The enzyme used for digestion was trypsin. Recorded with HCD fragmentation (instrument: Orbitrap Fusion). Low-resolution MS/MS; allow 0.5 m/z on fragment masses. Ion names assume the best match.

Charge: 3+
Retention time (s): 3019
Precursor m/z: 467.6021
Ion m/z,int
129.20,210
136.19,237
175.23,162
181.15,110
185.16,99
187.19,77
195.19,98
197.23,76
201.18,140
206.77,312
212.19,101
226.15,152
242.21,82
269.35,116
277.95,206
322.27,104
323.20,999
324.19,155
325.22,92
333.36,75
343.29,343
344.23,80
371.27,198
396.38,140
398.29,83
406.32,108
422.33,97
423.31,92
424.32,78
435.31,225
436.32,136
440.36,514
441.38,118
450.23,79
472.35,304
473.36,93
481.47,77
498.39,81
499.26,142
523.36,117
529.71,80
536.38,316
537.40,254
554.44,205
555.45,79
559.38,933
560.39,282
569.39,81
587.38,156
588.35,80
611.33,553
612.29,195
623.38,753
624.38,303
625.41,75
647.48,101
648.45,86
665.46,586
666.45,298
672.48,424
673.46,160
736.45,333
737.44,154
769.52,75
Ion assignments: {"175.23": "y1", "322.27": "y2", "435.31": "y3", "536.38": "y4", "623.38": "y5", "736.45": "y6", "481.47": "y8++", "242.21": "b2", "343.29": "b3", "440.36": "b4", "269.35": "b5++", "665.46": "b6", "333.36": "b6++", "422.33": "b4-H2O", "647.48": "b6-H2O", "441.38": "b4 iso1", "624.38": "y5 iso1", "666.45": "b6 iso1", "737.44": "y6 iso1"}
Candidate: KLTPPQISTLM[Oxidation]R
Probability: 0.99
Other contenders: n/a
Mods: oxidation on M11
Formula: C61H109N17O18S
Calculated monoisotopic mass: 1399.7857 Da
Error: -0.9 ppm
Matched intensity: 36%
Bond coverage: 10 of 11
Neutral mass: 1399.784 Da
Order not fixed by the main ion series: K1-L2